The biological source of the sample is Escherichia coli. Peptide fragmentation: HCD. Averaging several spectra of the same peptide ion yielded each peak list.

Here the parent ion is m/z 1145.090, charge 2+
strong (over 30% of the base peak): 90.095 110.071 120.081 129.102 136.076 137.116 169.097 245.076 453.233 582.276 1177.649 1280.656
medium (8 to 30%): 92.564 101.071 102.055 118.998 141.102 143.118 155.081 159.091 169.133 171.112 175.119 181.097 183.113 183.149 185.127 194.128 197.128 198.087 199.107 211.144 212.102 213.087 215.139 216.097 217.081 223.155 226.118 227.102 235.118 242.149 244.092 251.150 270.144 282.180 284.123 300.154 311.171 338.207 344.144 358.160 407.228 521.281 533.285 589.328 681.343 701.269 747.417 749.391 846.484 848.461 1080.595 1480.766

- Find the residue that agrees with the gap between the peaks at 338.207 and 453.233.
  A residue mass of 115.027, that of aspartate (D), matches the observed gap of 115.026.

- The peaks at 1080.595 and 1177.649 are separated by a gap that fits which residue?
  A difference of 97.054 is observed; it matches proline (P), residue mass 97.053.

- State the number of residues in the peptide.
  The peptide has 20 residues.

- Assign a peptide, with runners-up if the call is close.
  Q[Gln->pyro-Glu]LLDEVQSICPPHVTIMQVR
Estimated probability: 0.99
Alternative assignments: nothing close

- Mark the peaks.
    101.071 Imm-Q
  102.055 Imm-E
  110.071 Imm-H
  175.119 y1
  197.128 a2
  338.207 b3
  344.144 internal DEV
  358.160 internal LDE
  453.233 b4
  533.285 y4
  582.276 b5
  589.328 y10++
  681.343 b6
  747.417 y6
  846.484 y7
  1080.595 y9
  1177.649 y10
  1280.656 y11
  1480.766 y13

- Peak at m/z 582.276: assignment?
  m/z 582.276 is identified as b5, representing the first 5 residues (QLLDE), charge 1+.

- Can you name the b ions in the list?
  b3, b4, b5 and b6.

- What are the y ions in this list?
  y1, y4, y6, y7, y9, y10, y11 and y13.

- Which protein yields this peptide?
  UTP--glucose-1-phosphate uridylyltransferase (galU, P0AEP3), residues 89 to 108.